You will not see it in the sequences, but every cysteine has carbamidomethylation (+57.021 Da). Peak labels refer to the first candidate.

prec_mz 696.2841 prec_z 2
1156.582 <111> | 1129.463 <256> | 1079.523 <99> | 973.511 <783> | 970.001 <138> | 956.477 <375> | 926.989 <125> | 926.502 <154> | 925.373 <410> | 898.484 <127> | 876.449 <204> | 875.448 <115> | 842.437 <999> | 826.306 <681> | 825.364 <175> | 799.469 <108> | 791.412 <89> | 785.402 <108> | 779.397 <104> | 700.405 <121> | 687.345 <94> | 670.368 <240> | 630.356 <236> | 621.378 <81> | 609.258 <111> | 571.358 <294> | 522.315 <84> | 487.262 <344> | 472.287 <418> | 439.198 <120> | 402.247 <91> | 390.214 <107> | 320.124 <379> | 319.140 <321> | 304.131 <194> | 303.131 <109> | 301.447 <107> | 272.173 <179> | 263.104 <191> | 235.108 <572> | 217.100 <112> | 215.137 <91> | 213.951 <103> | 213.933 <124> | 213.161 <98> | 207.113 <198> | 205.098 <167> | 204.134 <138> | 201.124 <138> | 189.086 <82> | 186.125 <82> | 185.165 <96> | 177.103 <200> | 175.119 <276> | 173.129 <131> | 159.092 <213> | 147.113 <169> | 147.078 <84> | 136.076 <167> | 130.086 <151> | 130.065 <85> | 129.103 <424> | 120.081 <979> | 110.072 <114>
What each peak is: y1 = 147.113 | y5 = 609.258 | y7 = 826.306 | y8 = 925.373 | y10 = 1129.463 | b2 = 263.104 | b3 = 320.124 | y1-H2O = 129.103 | y1-NH3 = 130.086 | a2 = 235.108 | imm(F) = 120.081
What it could be:
1. DFGFVGCSDMEK: high
Chemical formula: C59H86N14O21S2 | Calculated monoisotopic mass: 1390.5533 Da | Precursor error: +0.2 ppm | Explained intensity: 31% | Bond coverage: 6 of 11 | Source protein: Si:busm1-266f07.2 protein (mhc2daa, Q4KM20) | Residues: 24-35 | Species: Danio rerio | Neutral mass: 1390.554 Da | Order not shown by the fragments: D1-F2, G6-C7, S8-E11

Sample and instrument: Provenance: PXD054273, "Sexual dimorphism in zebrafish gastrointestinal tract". Sample from Danio rerio. The sample: material: gastrointestinal tract. Proteins were subjected to digestion with trypsin. The instrument was Q Exactive HF, and the fragmentation method was HCD.